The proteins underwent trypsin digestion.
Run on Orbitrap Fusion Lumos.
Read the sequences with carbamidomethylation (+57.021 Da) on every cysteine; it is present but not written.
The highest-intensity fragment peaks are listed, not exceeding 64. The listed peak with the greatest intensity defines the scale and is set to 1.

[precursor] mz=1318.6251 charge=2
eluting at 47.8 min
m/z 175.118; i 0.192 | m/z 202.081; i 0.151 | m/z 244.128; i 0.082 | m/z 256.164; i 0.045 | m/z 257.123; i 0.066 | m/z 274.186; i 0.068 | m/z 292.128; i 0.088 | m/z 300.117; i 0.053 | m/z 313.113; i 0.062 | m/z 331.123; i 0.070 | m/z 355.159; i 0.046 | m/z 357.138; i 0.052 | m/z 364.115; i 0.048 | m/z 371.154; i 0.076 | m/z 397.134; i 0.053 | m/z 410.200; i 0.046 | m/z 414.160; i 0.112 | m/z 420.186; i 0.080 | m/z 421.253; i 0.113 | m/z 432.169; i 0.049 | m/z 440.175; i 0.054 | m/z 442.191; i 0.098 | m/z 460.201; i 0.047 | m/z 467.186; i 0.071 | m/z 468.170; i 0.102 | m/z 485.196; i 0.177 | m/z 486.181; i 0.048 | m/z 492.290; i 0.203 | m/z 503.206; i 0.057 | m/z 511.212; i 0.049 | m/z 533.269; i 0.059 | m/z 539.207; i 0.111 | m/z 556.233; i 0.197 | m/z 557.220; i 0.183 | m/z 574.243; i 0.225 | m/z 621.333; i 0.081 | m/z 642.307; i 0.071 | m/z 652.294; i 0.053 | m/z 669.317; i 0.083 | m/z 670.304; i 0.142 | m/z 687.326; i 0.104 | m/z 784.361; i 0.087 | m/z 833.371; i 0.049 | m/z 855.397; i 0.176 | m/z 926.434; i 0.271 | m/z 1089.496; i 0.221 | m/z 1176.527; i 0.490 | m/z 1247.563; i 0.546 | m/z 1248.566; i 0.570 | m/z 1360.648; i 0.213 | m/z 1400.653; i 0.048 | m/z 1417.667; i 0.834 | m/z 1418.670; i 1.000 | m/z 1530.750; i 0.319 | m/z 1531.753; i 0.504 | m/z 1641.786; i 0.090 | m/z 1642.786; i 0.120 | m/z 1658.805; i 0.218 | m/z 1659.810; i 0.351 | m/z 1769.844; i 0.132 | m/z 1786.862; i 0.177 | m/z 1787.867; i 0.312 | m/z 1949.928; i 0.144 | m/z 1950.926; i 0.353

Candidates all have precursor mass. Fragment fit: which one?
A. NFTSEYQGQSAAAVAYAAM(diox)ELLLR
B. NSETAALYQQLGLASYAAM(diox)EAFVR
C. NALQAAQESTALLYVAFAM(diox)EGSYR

Answer: B
How many b and y ions match? 1 for A, 23 for B and 1 for C.

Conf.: fairly confident
Interpreted peaks: y1+ at 175.12 | b2+ at 202.08 | internal-TAA at 244.13 | internal-AAL at 256.16 | internal-QQ at 257.12 | y2+ at 274.19 | internal-YQ at 292.13 | b3-H2O+ at 313.11 | b3+ at 331.12 | internal-AM(diox)E at 364.12 | b4-H2O+ at 414.16 | internal-YQQ at 420.19 | y3+ at 421.25 | b4+ at 432.17 | b5-H2O+ at 485.20 | b5-NH3+ at 486.18 | y4+ at 492.29 | b5+ at 503.21 | internal-LYQQ at 533.27 | b6-H2O+ at 556.23 | b6-NH3+ at 557.22 | b6+ at 574.24 | y5+ at 621.33 | b7-H2O+ at 669.32 | b7-NH3+ at 670.30 | b7+ at 687.33 | y6+ at 784.36 | y7+ at 855.40 | y8+ at 926.43 | y9+ at 1089.50 | y10+ at 1176.53 | y11+ at 1247.56 | y11+ isotope at 1248.57 | y12+ at 1360.65 | y13-NH3+ at 1400.65 | y13+ at 1417.67 | y13+ isotope at 1418.67 | y14+ at 1530.75 | y14+ isotope at 1531.75 | y15-NH3+ at 1641.79 | y15-NH3+ isotope at 1642.79 | y15+ at 1658.81 | y15+ isotope at 1659.81 | y16-NH3+ at 1769.84 | y16+ at 1786.86 | y16+ isotope at 1787.87 | y17+ at 1949.93